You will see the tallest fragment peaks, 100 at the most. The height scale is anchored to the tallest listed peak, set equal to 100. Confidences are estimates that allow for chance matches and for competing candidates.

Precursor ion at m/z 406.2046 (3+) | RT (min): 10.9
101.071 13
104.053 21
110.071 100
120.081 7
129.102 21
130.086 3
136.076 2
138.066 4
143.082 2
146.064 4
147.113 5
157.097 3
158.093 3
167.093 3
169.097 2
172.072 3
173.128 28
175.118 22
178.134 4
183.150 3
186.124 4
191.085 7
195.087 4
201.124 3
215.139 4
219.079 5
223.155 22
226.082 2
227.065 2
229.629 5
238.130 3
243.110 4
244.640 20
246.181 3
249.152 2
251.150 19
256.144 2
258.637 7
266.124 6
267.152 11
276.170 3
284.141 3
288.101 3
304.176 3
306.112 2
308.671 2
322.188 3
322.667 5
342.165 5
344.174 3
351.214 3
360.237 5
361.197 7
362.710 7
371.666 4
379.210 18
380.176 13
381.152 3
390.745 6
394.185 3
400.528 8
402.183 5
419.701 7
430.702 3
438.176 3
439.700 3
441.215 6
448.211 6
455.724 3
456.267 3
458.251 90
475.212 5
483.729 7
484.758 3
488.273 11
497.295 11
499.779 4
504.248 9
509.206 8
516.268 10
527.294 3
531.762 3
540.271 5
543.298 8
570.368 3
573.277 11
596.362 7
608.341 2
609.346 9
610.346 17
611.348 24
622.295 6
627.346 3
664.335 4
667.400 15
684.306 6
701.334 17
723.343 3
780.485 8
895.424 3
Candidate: HLAGHQDPWR
Certainty: very strong, 99%
PTMs: none | Chemical formula: C54H77N19O14 | Calculated monoisotopic mass: 1215.5897 Da | Mass error: +1.8 ppm | Protein: 3'-5' exonuclease (Amuc_0573, B2UPD3) | Location: 189-198 | Neutral mass: 1215.592 Da | Stretches of unproven order: none
Fragment ions:
101.071 Q immonium
110.071 H immonium
158.093 y1-NH3
167.093 internal GH-CO
175.118 y1
195.087 internal GH
223.155 a2
229.629 y3^2
238.130 internal HQ-CO
251.150 b2
256.144 internal PW-CO
258.637 b5^2
266.124 internal HQ
284.141 internal PW
304.176 b3-H2O
322.188 b3
322.667 b6^2
342.165 y5-H2O^2
344.174 y2-NH3
351.214 a4
361.197 y2
371.666 b7-NH3^2
379.210 b4
380.176 b7^2
381.152 internal HQD
394.185 internal AGHQ
400.528 precursor-NH3^3
419.701 y6^2
438.176 internal GHQD
439.700 y7-NH3^2
448.211 y7^2
458.251 y3
475.212 y8-NH3^2
483.729 y8^2
488.273 a5
516.268 b5
531.762 y9-NH3^2
540.271 y9^2
573.277 y4
684.306 y5-NH3
701.334 y5
895.424 y7
Probable co-eluting peptide: MSSMLAVHGKR, 3+, precursor 406.22. Ions: b2 219.079, b3 306.112, y3 360.237, y4 497.295, y5 596.362, y6 667.400, y7 780.485

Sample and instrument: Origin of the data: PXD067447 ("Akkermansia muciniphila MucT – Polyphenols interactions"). Biological source: Akkermansia muciniphila ATCC BAA-835. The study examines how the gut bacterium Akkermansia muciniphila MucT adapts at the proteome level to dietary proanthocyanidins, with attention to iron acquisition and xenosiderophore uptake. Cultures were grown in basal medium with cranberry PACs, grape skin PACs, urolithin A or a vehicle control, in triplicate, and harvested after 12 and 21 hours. Sample details: strain: MucT (ATCC BAA-835); material: cells; medium: basal medium; treatment: vehicle control; time: 12 h. Protease: trypsin. Mass spectrometer: Orbitrap Exploris 480. Fragmentation method: HCD.